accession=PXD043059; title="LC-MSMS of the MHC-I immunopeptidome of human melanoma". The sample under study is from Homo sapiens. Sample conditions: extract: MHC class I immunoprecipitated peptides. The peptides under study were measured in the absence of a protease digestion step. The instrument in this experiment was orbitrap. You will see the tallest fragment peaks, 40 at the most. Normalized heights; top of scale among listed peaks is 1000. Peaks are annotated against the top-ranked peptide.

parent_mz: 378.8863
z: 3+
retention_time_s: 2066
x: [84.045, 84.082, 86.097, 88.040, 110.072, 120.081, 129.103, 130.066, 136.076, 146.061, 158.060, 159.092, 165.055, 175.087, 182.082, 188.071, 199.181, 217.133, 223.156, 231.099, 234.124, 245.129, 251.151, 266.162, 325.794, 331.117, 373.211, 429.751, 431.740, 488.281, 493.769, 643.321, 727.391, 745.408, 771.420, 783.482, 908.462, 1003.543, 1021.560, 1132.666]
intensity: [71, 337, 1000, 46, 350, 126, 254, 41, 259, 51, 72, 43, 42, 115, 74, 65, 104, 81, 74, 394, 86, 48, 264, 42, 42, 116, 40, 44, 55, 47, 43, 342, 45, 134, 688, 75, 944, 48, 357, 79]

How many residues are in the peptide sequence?
9 residues in total.

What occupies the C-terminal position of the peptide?
Tyrosine (Y)

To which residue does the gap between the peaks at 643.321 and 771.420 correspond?
gap=128.099; residue=lysine (K); residue mass=128.095

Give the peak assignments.
86.097	immonium L/I
771.420	y6
1021.560	y8
110.072	immonium H
643.321	y5
84.082	immonium K-NH3
251.151	internal LH
136.076	immonium Y
120.081	immonium F
199.181	a2
182.082	y1
223.156	internal LH-CO
1003.543	y8-H2O
266.162	internal HK
373.211	precursor-NH3^3

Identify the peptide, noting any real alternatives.
ILHKARFSY
Estimated probability: 0.95

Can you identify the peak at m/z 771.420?
m/z 771.420 = y6; the last 6 residues (KARFSY), charge 1+.